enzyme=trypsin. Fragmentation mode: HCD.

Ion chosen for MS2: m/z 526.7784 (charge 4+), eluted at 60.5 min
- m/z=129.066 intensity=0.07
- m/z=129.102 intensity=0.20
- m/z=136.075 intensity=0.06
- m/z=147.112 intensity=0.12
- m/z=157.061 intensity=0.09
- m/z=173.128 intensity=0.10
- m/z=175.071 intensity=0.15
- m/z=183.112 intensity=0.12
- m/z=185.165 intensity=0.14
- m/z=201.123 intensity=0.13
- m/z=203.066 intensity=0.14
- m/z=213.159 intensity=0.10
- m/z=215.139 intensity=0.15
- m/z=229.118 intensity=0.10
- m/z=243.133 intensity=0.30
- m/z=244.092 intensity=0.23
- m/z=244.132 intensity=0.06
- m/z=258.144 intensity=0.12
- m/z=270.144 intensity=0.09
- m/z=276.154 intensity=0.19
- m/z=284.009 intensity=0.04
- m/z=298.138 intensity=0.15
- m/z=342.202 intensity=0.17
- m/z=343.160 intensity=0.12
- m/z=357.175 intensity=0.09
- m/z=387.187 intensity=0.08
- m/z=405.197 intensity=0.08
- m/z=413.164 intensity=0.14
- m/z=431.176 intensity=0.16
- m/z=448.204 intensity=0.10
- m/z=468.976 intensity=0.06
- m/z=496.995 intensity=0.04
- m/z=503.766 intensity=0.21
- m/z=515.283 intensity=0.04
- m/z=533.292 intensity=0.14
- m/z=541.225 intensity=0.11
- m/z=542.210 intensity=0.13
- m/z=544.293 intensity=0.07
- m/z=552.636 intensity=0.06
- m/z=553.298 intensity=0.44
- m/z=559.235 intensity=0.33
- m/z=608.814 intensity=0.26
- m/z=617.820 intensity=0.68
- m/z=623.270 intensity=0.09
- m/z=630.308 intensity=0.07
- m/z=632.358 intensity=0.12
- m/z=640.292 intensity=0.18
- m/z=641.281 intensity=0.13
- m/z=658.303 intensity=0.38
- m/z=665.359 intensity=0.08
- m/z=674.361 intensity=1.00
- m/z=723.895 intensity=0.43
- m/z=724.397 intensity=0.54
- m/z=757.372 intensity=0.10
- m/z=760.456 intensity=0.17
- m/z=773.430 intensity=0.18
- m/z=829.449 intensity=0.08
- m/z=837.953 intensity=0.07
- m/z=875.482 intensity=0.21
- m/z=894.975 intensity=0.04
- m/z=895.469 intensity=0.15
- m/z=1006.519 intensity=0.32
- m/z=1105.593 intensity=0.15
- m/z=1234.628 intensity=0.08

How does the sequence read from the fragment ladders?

With a charge of 4+, the precursor at m/z 526.7784 amounts to 2103.084 Da as a neutral molecule.

y series, read from the C-terminus, beginning at water plus a proton (19.018):
y1 147.112: +128.094 = K
y2 276.154: +129.042 = E
y3 405.197: +129.043 = E
y4 533.292: +128.095 = K
y5 632.358: +99.066 = V
y6 760.456: +128.098 = K
y7 875.482: +115.026 = D
y8 1006.519: +131.037 = M
y9 1105.593: +99.074 = V
y10 1234.628: +129.035 = E
From the final y ion to the whole peptide (MH+): 869.46 = an unassigned stretch

We read the b series from the N-terminus, starting from a proton (1.007):
b2 203.066: +202.059 = perhaps A + M, or D + S (order unknown)
b4 431.176: +228.110 = perhaps D + L/I, or E + V, or M + P (order unknown)
b5 559.235: +128.059 = Q
b6 658.303: +99.068 = V
b7 757.372: +99.069 = V

Across the two ladders, b 757.372 to the complement of y 1234.628: 113.10 = L/I

Together the steps give <202.059><228.110>QVVLEVMDKVKEEK, with each open stretch written as its mass. Read L as L or I.

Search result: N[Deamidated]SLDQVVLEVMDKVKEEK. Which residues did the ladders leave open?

N[Deamidated]S weighs 202.059, for the gap of 202.059.
LD weighs 228.111, for the gap of 228.110.
Calculated mass 2103.077 Da; observed 2103.084 Da.

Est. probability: 0.99
Marked peaks:
m/z 129.102: y1-H2O+
m/z 147.112: y1+
m/z 173.128: int. SL-CO
m/z 175.071: a2+
m/z 183.112: int. SL-H2O
m/z 185.165: int. VL-CO
m/z 201.123: int. SL
m/z 203.066: b2+
m/z 213.159: int. VL
m/z 215.139: int. LE-CO
m/z 229.118: int. LD
m/z 243.133: int. LE
m/z 244.092: int. DQ
m/z 258.144: y2-H2O+
m/z 276.154: y2+
m/z 298.138: b3-H2O+
m/z 342.202: int. VLE
m/z 343.160: int. DQV
m/z 357.175: int. LDQ
m/z 387.187: y3-H2O+
m/z 405.197: y3+
m/z 413.164: b4-H2O+
m/z 431.176: b4+
m/z 503.766: y8++
m/z 515.283: y4-H2O+
m/z 533.292: y4+
m/z 541.225: b5-H2O+
m/z 542.210: b5-NH3+
m/z 544.293: y9-H2O++
m/z 553.298: y9++
m/z 559.235: b5+
m/z 608.814: y10-H2O++
m/z 617.820: y10++
m/z 630.308: a6+
m/z 632.358: y5+
m/z 640.292: b6-H2O+
m/z 641.281: b6-NH3+
m/z 658.303: b6+
m/z 665.359: y11-H2O++
m/z 674.361: y11++
m/z 723.895: y12++
m/z 724.397: y12++ isotope
m/z 757.372: b7+
m/z 760.456: y6+
m/z 773.430: y13++
m/z 875.482: y7+
m/z 894.975: y15++
m/z 1006.519: y8+
m/z 1105.593: y9+
m/z 1234.628: y10+